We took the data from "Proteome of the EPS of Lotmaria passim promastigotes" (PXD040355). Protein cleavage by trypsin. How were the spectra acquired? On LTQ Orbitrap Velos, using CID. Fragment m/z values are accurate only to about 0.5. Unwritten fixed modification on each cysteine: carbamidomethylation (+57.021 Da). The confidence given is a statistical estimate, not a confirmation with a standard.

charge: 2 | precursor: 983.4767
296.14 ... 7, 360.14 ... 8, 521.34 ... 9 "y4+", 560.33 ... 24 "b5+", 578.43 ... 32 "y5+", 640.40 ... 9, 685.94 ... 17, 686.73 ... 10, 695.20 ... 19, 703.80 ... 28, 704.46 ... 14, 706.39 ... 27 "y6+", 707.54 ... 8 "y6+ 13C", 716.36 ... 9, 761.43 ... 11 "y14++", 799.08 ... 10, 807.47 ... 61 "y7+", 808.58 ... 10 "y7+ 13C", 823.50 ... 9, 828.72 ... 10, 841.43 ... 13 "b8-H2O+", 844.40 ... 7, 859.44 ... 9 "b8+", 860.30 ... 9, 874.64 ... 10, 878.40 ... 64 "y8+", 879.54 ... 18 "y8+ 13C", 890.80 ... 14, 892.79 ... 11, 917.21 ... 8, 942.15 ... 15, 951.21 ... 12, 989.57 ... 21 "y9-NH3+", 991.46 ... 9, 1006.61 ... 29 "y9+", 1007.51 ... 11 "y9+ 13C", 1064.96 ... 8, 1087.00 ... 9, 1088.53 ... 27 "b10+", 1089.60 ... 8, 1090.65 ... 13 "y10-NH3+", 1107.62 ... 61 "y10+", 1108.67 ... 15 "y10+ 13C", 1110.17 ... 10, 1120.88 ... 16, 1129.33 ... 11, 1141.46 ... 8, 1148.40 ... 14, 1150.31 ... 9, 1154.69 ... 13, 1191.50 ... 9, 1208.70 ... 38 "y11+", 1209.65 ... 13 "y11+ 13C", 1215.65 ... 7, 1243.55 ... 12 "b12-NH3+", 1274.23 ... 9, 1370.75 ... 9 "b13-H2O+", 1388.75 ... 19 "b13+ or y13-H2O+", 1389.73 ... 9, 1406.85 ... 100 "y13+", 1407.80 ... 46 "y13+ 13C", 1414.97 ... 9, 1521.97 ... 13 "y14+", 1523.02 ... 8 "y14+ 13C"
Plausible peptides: {"LSDEDPTTTQATQGFNIK": 0.99}
Modifications: none; Molecular formula: C83H132N22O33; Calculated monoisotopic mass: 1964.9327 Da; Intensity explained: 65%; Backbone bonds with an ion: 10 of 17; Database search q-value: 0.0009; Neutral mass: 1964.939 Da